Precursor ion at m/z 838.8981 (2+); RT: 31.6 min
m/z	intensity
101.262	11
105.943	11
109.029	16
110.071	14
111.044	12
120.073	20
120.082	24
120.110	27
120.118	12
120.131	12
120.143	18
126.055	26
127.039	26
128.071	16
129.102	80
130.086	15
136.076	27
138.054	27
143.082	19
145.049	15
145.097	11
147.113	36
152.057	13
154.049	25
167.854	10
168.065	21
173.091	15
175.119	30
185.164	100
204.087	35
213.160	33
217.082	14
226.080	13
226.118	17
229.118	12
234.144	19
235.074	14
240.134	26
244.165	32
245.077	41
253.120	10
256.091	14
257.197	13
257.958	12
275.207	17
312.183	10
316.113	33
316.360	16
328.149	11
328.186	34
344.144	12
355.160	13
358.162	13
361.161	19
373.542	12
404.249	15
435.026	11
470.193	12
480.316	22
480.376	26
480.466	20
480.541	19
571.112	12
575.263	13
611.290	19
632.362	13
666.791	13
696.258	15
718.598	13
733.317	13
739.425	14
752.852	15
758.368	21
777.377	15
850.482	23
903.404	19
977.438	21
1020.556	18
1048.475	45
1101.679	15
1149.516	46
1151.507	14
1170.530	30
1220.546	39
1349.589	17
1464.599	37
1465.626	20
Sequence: VLDEATADDDEVEKK
ID confidence: 0.99
Not ruled out: n/a
PTMs: none
Share of listed intensity explained: 33%
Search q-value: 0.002
Neutral mass: 1675.782 Da
Order not fixed by the main ion series: V1-L2, E11-V12
Identified fragments: y1-H2O at 129.102, y1-NH3 at 130.086, y1 at 147.113, a2 at 185.164, b2 at 213.160, y2-H2O at 257.197, y2 at 275.207, DEA internal at 316.113, b3 at 328.186, DEV internal at 344.144, LDE internal at 358.162, y3 at 404.249, y10++ at 575.263, y5 at 632.362, y12-NH3++ at 666.791, y8 at 977.438, y9 at 1048.475, y10 at 1149.516, y11 at 1220.546, y12 at 1349.589

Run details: The sample was prepared from Drosophila melanogaster. The digest was prepared with trypsin. The instrument in this experiment was Q Exactive; ions were fragmented by HCD.